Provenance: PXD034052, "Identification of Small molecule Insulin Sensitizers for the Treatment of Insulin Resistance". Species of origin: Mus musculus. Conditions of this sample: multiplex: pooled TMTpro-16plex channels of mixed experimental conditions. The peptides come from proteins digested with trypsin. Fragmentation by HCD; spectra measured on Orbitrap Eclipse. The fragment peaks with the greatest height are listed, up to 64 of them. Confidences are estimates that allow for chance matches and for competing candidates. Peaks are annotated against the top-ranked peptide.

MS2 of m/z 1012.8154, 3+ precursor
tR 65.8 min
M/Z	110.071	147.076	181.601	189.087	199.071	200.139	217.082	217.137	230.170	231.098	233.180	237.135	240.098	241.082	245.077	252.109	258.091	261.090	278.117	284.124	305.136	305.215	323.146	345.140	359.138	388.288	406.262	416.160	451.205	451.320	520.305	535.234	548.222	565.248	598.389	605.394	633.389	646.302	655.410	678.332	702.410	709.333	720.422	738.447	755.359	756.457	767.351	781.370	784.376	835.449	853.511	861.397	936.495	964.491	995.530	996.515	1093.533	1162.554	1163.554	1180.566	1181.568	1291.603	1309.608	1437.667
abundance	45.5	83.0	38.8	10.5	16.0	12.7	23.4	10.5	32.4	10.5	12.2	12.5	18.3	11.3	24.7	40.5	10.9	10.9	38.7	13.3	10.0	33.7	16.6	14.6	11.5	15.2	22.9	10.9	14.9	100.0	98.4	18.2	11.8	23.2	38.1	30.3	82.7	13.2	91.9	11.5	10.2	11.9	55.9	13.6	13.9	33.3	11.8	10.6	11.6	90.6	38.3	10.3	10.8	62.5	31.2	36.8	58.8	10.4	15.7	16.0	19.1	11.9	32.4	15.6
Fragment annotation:
147.076,y1 +Q
278.117,y2 +M
406.262,b1 +[+304.2071]-T
520.305,b2 +N
633.389,b3 +I
720.422,b4 +S
835.449,b5 +D
964.491,b6 +E
1093.533,b7 +E
1180.566,b8 +S
1309.608,b9 +E
1437.667,b10 +Q
261.090,y2-NH3
702.410,b4-H2O
1162.554,b8-H2O
1291.603,b9-H2O
605.394,a3
936.495,a6
189.087,internal ES-CO
199.071,internal ES-H2O
217.082,internal ES
231.098,internal TE
237.135,internal VH
245.077,internal DE
252.109,internal HN
323.146,internal HNA
345.140,internal SEQ
451.205,internal HNAQ
110.071,imm. H
305.215,tag ion
1181.568,b8 isotope
Peptide candidates:
1) [+304.2071]-TNISDEESEQATEMLVHNAQNLMQ [99%]
PTMs: a TMTpro tag on the N-terminus
Elemental formula: C118[13C]7H203N33[15N]2O48S2
Share of listed intensity explained: 58%
Cleavages seen: 12 of 23
Source protein: Vinculin (Vcl, Q64727)
Species: Mus musculus
Measured neutral mass: 3035.424 Da
Termini: one end was not made by the enzyme
Order not shown by the fragments: A11-L22